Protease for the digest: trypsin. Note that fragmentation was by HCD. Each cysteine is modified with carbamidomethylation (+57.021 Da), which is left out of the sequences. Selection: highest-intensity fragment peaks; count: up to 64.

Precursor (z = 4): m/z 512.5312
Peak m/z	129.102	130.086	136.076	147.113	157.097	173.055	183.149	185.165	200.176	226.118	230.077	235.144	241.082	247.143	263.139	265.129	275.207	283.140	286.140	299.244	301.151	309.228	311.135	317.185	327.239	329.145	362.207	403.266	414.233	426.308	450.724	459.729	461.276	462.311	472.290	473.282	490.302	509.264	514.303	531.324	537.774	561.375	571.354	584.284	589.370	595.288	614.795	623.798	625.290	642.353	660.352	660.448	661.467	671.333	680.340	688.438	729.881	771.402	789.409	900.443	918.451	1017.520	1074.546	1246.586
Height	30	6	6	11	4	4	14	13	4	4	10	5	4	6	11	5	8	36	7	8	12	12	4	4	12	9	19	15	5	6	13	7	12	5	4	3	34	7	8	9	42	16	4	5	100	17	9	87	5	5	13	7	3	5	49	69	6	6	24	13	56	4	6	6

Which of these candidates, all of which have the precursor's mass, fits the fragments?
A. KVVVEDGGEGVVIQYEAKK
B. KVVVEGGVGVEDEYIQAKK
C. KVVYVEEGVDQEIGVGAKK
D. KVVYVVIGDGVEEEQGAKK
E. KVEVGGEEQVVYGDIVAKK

Candidate D. The matched b and y ions number 4 for A, 4 for B, 7 for C, 20 for D and 2 for E.

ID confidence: 99%
Peaks accounted for:
mz,ion
589.37,b(5)
623.80,y(12)²⁺
688.44,b(6)
918.45,y(8)
680.34,y(13)²⁺
537.77,y(10)²⁺
490.30,b(4)
129.10,y(1)-H2O
789.41,y(7)
362.21,int. VVY
595.29,y(11)²⁺
561.38,a(5)
403.27,y(4)
450.72,y(8)-H2O²⁺
900.44,y(8)-H2O
327.24,b(3)
461.28,int. VVYV
309.23,b(3)-H2O
263.14,int. VY
147.11,y(1)
230.08,int. GDG
614.80,y(12)-H2O²⁺
329.15,int. GDGV
531.32,y(5)
299.24,a(3)
514.30,y(5)-NH3
275.21,y(2)
459.73,y(8)²⁺
660.45,a(6)
286.14,int. IGD
509.26,y(9)²⁺
136.08,Imm-Y
130.09,y(1)-NH3
1246.59,y(12)
729.88,y(14)²⁺
771.40,y(7)-H2O
1074.55,y(10)
235.14,int. VY-CO
642.35,y(6)-H2O
671.33,y(13)-H2O²⁺
173.06,int. GD
472.29,b(4)-H2O
200.18,a(2)
571.35,b(5)-H2O
157.10,int. GV
1017.52,y(9)